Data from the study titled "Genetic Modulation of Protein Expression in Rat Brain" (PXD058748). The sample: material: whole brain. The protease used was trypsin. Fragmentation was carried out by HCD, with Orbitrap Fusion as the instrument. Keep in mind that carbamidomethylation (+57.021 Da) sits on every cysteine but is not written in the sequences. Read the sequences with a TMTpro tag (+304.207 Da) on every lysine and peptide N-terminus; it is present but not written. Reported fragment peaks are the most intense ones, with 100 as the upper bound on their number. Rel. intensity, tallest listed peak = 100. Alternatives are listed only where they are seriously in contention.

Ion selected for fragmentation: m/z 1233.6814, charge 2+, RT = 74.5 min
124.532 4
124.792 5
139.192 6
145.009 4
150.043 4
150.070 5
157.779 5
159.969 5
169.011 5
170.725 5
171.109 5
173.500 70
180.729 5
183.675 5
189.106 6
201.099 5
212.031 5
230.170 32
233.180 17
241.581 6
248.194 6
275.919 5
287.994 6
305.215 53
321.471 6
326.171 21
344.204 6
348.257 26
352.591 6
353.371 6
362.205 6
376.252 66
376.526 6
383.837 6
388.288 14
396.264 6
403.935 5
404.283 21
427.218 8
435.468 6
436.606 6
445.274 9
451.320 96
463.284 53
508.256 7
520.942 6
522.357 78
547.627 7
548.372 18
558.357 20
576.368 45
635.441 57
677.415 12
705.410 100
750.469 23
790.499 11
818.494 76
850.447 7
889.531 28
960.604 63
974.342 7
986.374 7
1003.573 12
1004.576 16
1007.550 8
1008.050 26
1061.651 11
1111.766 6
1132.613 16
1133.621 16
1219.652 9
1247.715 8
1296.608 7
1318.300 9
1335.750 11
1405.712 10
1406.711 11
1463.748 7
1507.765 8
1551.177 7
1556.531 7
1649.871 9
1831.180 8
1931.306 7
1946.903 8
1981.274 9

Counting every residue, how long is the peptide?
18 residues.

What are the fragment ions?
451.320 is y1 | 522.357 is y2 | 635.441 is y3 | 750.469 is y4 | 960.604 is y6 | 1061.651 is y7 | 1247.715 is y9 | 376.252 is b1 | 463.284 is b2 | 576.368 is b3 | 705.410 is b4 | 818.494 is b5 | 889.531 is b6 | 1003.573 is b7 | 1132.613 is b8 | 1219.652 is b9 | 1405.712 is b11 | 445.274 is b2-H2O | 558.357 is b3-H2O | 348.257 is a1 | 548.372 is a3 | 677.415 is a4 | 790.499 is a5 | 326.171 is internal PLD | 427.218 is internal TPLD | 305.215 is whole tag | 1133.621 is b8 iso1 | 1406.711 is b11 iso1

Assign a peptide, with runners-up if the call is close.
ASIEIANESGETPLDIAK (firm, 99%)

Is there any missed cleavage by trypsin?
No site was missed.

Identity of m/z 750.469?
m/z 750.469 is labelled y4, which refers to the last 4 residues (DIAK), charge 1+.

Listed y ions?
y1, y2, y3, y4, y6, y7 and y9.